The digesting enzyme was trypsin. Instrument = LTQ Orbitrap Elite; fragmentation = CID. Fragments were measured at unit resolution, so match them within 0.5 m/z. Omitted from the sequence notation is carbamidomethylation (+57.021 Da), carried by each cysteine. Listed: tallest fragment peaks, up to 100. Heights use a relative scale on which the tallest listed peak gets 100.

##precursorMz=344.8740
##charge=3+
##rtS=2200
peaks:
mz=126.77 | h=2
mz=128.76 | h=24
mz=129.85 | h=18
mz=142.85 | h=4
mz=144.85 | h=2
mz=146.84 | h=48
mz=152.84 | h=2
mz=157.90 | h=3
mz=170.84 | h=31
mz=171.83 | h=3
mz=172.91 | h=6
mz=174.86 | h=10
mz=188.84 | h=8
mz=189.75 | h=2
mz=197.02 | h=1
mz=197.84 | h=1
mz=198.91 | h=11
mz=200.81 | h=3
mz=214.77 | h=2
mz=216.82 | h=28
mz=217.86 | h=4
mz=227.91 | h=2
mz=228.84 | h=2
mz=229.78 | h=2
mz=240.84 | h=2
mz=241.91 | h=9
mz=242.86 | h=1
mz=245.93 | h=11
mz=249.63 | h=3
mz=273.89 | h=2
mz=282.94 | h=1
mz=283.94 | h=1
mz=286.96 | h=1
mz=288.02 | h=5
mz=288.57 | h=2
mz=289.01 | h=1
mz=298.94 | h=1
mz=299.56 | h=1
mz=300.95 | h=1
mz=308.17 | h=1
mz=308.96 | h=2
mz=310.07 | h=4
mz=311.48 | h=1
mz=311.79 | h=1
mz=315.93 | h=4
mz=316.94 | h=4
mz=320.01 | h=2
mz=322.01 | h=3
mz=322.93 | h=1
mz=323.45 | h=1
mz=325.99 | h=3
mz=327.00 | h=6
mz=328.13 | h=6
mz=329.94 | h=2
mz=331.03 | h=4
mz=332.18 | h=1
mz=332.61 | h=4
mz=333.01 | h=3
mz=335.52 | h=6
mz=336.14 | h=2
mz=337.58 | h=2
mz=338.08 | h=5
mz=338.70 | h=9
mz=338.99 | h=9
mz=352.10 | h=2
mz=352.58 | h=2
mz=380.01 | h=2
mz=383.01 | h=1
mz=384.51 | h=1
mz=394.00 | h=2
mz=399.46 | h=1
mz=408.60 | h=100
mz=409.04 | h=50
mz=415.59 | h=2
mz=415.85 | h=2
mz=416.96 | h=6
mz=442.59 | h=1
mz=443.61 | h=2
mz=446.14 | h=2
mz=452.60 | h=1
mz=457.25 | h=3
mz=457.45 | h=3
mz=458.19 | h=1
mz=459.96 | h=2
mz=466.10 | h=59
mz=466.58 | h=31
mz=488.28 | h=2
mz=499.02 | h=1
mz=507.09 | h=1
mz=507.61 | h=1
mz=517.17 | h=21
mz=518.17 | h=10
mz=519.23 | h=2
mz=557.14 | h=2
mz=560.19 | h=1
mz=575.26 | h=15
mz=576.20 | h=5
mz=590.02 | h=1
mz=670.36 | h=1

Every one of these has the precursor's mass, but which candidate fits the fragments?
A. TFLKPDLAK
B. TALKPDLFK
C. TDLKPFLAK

Answer: C
Matched b and y ions stand at 10 for A, 5 for B and 12 for C.

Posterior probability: 0.95
Interpreted peaks:
ion	m/z
y1+	146.84
y3+	331.03
y5+	575.26
y5++	288.02
y7++	409.04
y8++	466.10
b2+	216.82
b8++	443.61
y1-H2O+	128.76
b2-H2O+	198.91
a2+	188.84
prec-H2O+++	338.70
y5+ isotope	576.20